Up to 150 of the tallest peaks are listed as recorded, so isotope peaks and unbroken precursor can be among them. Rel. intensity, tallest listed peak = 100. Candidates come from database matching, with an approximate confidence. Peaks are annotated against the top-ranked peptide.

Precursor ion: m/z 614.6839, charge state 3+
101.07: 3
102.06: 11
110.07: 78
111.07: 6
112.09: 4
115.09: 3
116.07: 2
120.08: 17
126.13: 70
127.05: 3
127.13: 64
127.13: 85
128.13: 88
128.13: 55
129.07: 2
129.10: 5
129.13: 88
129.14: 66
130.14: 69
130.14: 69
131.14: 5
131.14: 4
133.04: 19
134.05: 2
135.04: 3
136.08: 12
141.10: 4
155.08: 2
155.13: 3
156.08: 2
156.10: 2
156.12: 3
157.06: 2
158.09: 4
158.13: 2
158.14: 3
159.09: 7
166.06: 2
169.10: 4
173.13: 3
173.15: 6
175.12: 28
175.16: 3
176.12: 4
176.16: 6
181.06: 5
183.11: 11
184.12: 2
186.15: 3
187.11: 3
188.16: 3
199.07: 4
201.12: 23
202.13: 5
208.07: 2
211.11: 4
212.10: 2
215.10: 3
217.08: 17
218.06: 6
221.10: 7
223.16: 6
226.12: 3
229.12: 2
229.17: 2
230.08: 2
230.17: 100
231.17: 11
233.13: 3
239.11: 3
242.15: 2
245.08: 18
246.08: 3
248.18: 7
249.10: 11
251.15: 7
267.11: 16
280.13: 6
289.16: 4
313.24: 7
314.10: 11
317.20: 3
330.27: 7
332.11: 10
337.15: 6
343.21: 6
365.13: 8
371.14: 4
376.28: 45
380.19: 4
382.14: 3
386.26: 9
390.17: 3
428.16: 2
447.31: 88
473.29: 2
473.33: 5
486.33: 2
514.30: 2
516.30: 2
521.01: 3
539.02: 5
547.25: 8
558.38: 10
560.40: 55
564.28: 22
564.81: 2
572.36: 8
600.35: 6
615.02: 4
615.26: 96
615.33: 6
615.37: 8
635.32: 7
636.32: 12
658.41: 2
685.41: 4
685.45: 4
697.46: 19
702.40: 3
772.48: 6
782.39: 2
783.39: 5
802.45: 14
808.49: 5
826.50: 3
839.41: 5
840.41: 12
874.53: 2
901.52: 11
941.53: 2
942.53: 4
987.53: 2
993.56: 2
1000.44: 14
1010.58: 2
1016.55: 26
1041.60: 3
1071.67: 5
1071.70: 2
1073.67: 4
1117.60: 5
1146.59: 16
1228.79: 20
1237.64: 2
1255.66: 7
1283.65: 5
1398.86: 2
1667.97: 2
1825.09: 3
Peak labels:
376.28 → y1 +K(+229.16)
447.31 → y2 +A
560.40 → y3 +L
697.46 → y4 +H
826.50 → y5 +E
941.53 → y6 +D
245.08 → b2 +DE
332.11 → b3 +S
802.45 → b5 +LK(+229.16)
901.52 → b6 +V
1016.55 → b7 +D
808.49 → y5-H2O
314.10 → b3-H2O
217.08 → a2
380.19 → internal-EHL
382.14 → internal-DEH
558.38 → internal-SLK(+229.16)
572.36 → internal-K(+229.16)VD
685.45 → internal-LK(+229.16)VD
102.06 → E immonium
110.07 → H immonium
230.17 → cleaved tag
126.13 → reporter
127.13 → reporter
127.13 → reporter
128.13 → reporter
128.13 → reporter
129.13 → reporter
129.14 → reporter
130.14 → reporter
130.14 → reporter
131.14 → reporter
131.14 → reporter
111.07 → H immonium isotope
231.17 → cleaved tag isotope
246.08 → b2 isotope
Plausible peptides:
#1 DESLK(+229.16)VDEHLAK(+229.16) (0.99)
Mods: a TMT 6/10/11-plex tag on K5 and a TMT 6/10/11-plex tag on K12
Elemental formula: C75[13C]8H138N18[15N]2O26
Error: -0.1 ppm
Intensity explained: 63%
Bonds covered: 9 of 11
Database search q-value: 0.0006
Organism: Homo sapiens
Residues whose order the peaks leave open: D1-E2, L4-K5

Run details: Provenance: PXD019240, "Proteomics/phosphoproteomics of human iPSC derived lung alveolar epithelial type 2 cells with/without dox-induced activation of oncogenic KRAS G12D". organism=Homo sapiens. Enzymatic digestion was performed using trypsin. Instrument: Q Exactive HF-X. Fragment peaks have been charge-reduced to 1+ wherever their charge could be determined.